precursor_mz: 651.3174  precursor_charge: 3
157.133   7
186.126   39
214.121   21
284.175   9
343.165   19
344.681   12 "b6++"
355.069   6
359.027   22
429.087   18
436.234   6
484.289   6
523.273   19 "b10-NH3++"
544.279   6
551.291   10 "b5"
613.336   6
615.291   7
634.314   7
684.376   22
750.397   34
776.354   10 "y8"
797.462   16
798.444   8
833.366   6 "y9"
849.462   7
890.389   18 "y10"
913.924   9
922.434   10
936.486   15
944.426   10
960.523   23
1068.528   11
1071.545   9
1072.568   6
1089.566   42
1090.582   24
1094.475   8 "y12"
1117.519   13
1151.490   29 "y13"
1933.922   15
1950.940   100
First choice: HSNVLHLGGFGGPSGSDSAR
Match probability: 90%
Calculated mass: 1950.9296 Da | Bonds covered: 7 of 19 | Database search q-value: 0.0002 | Protein: E3 ubiquitin-protein ligase Iruka (Iru, Q9VHI7) | Organism: Drosophila melanogaster

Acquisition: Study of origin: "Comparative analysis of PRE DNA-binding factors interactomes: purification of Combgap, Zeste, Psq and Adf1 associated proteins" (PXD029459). Organism(s): Drosophila melanogaster. The sample: strain: S2 cells; material: nuclear extract; extract: immunoprecipitation eluate. The peptides come from proteins digested with trypsin. Instrument: Orbitrap Fusion Lumos.